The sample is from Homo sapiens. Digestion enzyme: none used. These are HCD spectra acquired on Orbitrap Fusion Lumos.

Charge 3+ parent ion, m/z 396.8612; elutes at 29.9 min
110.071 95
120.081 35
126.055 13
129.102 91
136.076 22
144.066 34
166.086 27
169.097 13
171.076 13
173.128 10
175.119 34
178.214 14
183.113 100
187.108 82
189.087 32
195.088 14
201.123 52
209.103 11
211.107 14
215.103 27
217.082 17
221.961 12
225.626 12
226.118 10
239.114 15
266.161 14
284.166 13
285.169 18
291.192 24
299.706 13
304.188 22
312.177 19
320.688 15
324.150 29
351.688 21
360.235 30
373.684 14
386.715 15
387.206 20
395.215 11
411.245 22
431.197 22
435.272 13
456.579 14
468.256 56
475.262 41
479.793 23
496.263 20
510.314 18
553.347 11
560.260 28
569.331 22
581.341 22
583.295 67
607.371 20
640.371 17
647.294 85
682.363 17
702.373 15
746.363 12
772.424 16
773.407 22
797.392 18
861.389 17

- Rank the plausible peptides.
  EVVDVSTM[Oxidation]HR
Estimated confidence: 0.99
Alternatives: none close

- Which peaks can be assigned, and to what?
  - 175.119: y1
- 312.177: y2
- 560.260: y4
- 647.294: y5
- 324.150: y5^2
- 746.363: y6
- 373.684: y6^2
- 861.389: y7
- 431.197: y7^2
- 395.215: y3-CH4SO
- 496.263: y4-CH4SO
- 583.295: y5-CH4SO
- 682.363: y6-CH4SO
- 797.392: y7-CH4SO
- 211.107: b2-H2O
- 201.123: a2
- 110.071: imm. H

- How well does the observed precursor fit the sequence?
  The expected m/z is 396.8608, making the error +1.1 ppm.

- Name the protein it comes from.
  Probable E3 ubiquitin-protein ligase HERC1 (HERC1, Q15751), residues 3563 to 3572.